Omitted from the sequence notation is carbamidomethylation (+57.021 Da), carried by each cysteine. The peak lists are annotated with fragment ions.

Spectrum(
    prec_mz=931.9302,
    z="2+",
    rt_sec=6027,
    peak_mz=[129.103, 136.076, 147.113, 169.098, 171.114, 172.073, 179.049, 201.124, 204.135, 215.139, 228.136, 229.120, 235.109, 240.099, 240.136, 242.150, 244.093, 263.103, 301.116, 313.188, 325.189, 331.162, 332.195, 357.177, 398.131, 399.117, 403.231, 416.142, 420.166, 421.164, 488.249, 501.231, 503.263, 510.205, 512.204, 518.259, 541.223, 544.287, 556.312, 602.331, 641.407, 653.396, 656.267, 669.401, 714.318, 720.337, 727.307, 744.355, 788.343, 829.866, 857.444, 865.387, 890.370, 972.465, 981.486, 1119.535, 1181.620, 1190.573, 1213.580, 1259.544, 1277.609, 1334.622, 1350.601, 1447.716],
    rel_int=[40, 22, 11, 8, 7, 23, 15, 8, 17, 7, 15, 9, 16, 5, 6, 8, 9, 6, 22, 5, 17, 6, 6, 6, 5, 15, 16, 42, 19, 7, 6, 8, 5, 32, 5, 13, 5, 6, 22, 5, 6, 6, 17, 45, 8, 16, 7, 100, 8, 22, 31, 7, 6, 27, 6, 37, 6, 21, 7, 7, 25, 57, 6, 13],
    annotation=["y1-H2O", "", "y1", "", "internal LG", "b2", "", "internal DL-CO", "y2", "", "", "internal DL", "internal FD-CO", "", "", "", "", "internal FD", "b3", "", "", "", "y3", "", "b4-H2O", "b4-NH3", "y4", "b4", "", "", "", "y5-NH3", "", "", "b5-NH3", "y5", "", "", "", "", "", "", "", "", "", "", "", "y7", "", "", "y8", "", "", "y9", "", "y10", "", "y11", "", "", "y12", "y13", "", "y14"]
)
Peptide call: NGEDLGSAFDLPEDAQGK, high, 99%
Mods: none | Monoisotopic mass: 1861.8330 Da | Explained intensity: 58% | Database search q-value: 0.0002 | Observed mass: 1861.846 Da | Stretches of unproven order: N1-G2, P12-E13

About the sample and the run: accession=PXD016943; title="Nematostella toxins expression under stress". Species: Nematostella vectensis. Sample conditions: material: whole polyps (3 females pooled); strain: North Carolina population; treatment: control (20 °C, normal conditions). Enzyme: trypsin. Fragmentation by HCD; spectra measured on Q Exactive.